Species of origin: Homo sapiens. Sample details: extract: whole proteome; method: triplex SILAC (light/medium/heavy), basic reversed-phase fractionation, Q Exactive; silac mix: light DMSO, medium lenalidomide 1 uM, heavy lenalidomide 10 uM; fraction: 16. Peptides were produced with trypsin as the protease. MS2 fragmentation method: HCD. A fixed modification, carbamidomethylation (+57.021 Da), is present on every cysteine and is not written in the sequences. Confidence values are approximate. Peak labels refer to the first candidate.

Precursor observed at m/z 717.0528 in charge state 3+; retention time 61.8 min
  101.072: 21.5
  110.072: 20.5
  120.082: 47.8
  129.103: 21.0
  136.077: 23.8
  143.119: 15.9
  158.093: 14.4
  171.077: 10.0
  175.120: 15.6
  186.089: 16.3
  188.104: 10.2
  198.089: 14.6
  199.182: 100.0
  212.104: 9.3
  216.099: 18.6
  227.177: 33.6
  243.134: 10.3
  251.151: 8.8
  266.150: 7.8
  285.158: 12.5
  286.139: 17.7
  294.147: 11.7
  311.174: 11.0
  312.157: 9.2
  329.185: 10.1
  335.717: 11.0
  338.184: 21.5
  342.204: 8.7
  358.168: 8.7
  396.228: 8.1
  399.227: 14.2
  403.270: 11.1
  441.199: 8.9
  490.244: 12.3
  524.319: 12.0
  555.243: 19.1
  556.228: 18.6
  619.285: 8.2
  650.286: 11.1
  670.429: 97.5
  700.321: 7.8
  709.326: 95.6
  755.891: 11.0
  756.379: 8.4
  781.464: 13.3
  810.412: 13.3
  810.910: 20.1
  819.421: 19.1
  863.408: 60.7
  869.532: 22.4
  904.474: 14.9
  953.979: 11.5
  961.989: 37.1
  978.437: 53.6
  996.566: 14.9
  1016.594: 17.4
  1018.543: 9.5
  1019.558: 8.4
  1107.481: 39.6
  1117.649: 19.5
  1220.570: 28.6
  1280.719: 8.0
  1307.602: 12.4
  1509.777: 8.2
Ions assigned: 403.270 y3; 670.429 y6; 335.717 y6^2+; 869.532 y8; 1016.594 y9; 1117.649 y10; 1280.719 y11; 1509.777 y13; 819.421 y14^2+; 904.474 y16^2+; 961.989 y17^2+; 1018.543 y18^2+; 227.177 b2; 342.204 b3; 399.227 b4; 129.103 y1-18; 781.464 y7-17; 810.412 y14-18^2+; 810.910 y14-17^2+; 199.182 a2; 286.139 internal LDG; 396.228 internal QPGI; 524.319 internal PGIQK; 101.072 Imm-Q; 120.082 Imm-F; 136.077 Imm-Y
Best hit: LLDGIQDNYTFAQPGIQKK [99%]
PTMs: none
Chemical formula: C97H153N25O30
Explained intensity: 48%
Bond coverage: 12 of 18
Species: Homo sapiens